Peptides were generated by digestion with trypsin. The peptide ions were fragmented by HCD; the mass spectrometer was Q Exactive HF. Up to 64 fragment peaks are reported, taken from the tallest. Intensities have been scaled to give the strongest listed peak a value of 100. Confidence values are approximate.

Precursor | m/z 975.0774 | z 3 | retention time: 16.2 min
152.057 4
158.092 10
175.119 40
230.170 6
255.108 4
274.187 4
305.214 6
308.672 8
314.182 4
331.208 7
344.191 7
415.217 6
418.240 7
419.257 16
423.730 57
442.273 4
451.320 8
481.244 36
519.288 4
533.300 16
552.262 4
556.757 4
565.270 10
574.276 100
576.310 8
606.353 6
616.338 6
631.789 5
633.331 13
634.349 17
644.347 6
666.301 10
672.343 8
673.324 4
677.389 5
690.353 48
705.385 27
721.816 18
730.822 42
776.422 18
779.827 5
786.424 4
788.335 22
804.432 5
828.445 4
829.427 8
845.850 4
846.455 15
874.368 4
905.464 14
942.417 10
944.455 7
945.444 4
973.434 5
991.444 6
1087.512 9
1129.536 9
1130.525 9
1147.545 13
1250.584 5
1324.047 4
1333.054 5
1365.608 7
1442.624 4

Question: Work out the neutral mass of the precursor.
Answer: 2922.210 Da. Working: subtract the proton mass 1.00728 from the m/z, then multiply by 3.

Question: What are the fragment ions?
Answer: {"y1": 175.119, "y2": 274.187, "y3": 331.208, "y4": 418.240, "y5": 519.288, "y6": 576.310, "y7": 633.331, "y8": 690.353, "y9": 846.455, "y9++": 423.730, "y10++": 481.244, "y12": 1147.545, "y12++": 574.276, "y13++": 631.789, "b1": 419.257, "b2": 533.300, "b3": 634.349, "b4": 705.385, "b5": 776.422, "b10": 1365.608, "y1-NH3": 158.092, "y3-NH3": 314.182, "y8-H2O": 672.343, "y8-NH3": 673.324, "y9-H2O": 828.445, "y9-NH3": 829.427, "y9-NH3++": 415.217, "y10-NH3": 944.455, "y12-H2O": 1129.536, "y12-NH3": 1130.525, "y12-H2O++": 565.270, "y14-H3PO4++": 666.301, "y15-H3PO4++": 730.822, "b3-H2O": 616.338, "a3": 606.353, "a4": 677.389, "precursor-H3PO4+++": 942.417, "tag ion": 305.214}

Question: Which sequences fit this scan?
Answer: {"[+304.2071]-NNTAADTEDEES[+79.9663]DGEDRGGGTSGVR": 0.85, "[+304.2071]-NNTAADTEEDES[+79.9663]DGEDRGGGTSGVR": 0.15}
The order of two neighbouring residues is in doubt.

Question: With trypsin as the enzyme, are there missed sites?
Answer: Yes, 1; the enzyme did not cut after R17.

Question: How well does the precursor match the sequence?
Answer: Referenced to the computed m/z of 975.0764, the error is +1.0 ppm.